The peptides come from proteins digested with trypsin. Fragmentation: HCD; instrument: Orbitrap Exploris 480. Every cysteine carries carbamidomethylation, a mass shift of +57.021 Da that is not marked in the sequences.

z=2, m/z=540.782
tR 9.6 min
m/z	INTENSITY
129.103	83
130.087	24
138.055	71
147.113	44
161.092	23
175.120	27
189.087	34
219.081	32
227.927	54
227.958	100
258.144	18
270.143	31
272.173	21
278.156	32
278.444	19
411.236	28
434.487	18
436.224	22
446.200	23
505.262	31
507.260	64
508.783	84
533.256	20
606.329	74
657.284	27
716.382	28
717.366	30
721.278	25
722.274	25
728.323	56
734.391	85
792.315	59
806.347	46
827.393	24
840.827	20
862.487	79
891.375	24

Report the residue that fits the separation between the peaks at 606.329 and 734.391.
Between the peaks lies a gap of 128.062, matching glutamine (Q), for which the residue mass is 128.059.

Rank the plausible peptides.
AM[Oxidation]KQVAGTMK
Reliability: secure

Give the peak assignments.
147.113 is y1+, 278.156 is y2+, 436.224 is y4+, 507.260 is y5+, 606.329 is y6+, 734.391 is y7+, 862.487 is y8+, 505.262 is y9++, 219.081 is b2+, 129.103 is y1-H2O+, 130.087 is y1-NH3+, 716.382 is y7-H2O+, 717.366 is y7-NH3+, 411.236 is b4-CH4SO+, 508.783 is prec-CH4SO++

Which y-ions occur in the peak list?
y1, y2, y4, y5, y6, y7, y8 and y9.

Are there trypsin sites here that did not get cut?
The peptide has 1, after K3.

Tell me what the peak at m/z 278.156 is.
That peak, m/z 278.156, is y2+: the last 2 residues (MK), charge 1+.

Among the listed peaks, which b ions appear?
b2.